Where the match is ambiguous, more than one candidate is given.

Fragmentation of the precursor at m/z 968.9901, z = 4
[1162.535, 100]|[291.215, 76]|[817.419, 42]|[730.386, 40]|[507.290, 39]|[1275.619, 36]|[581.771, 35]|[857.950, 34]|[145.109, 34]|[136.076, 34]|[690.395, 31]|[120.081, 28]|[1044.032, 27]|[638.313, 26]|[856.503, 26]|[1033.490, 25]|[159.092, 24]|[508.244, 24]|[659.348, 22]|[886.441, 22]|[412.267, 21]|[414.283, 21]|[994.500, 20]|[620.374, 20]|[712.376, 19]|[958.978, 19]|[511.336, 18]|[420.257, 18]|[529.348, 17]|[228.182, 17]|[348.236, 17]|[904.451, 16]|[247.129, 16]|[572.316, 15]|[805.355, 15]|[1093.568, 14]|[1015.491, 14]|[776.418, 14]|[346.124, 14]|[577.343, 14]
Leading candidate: [iTRAQ4plex]-LAENSASSEELLVAEVGISDYGDK[iTRAQ4plex]LNMELSEK[iTRAQ4plex] (prob. 0.90)
Elemental formula: C158[13C]9H274N39[15N]3O60S
Theoretical neutral mass: 3871.9614 Da
Mass error: -7.8 ppm
Share of listed intensity explained: 70%
Bonds covered: 19 of 31
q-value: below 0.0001
Protein match: Endoplasmic reticulum resident protein 29 (Erp29, P57759)
Residues: 78-109
Fragment ions:
291.22: y1
420.26: y2
507.29: y3
620.37: y4
994.50: y7
690.40: y9++
776.42: y11++
857.95: y12++
958.98: y14++
1044.03: y16++
1093.57: y17++
572.32: b4
659.35: b5
730.39: b6
817.42: b7
904.45: b8
1033.49: b9
1162.54: b10
1275.62: b11
712.38: b6-H2O
886.44: b8-H2O
1015.49: b9-H2O
346.12: int SEE
136.08: immonium Y
145.11: cleaved tag

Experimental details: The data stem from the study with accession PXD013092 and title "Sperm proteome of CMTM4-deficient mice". The analysed material came from Mus musculus. Recorded for this sample: material: sperm; itraq mix: Cmtm4 knockout and wild type. Proteins were proteolysed with trypsin. MS instrument: Q Exactive.